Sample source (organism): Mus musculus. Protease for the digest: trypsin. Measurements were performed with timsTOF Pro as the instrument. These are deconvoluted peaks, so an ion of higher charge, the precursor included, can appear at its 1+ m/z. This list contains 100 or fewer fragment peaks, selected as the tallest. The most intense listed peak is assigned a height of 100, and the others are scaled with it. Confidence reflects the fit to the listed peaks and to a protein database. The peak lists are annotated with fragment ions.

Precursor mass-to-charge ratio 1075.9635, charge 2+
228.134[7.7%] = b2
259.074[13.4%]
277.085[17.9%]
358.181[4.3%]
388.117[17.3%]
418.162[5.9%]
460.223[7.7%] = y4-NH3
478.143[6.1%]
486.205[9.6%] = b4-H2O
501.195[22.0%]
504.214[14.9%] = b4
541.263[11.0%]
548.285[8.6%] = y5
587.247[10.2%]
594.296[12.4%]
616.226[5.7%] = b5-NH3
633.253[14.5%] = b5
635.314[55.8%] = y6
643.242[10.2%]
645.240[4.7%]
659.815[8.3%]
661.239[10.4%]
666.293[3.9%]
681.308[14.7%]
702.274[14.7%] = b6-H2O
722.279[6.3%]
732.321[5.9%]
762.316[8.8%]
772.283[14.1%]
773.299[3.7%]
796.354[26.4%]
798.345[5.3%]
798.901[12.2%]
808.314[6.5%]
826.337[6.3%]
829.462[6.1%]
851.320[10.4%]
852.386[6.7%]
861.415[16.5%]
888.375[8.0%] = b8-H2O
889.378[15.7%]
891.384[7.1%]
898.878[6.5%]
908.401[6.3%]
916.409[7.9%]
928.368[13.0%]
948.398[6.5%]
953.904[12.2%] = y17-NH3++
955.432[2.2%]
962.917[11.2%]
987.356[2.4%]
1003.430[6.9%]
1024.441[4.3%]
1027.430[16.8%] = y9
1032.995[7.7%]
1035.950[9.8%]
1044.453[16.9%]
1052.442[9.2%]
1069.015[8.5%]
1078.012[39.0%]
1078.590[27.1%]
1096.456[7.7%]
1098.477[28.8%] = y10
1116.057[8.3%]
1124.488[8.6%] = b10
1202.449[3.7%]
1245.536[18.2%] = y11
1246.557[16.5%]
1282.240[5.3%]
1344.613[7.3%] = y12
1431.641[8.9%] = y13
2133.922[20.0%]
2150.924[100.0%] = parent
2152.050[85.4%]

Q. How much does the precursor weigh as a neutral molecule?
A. 2149.912 Da, the result of (m/z minus 1.00728) times 2.

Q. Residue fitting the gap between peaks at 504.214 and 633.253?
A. The peaks are 129.039 apart, matching glutamate (E) with residue mass 129.043.

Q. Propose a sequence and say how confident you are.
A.
#1 NIEM(ox)ESSVFATMC(cam)SAC(cam)GLK 99%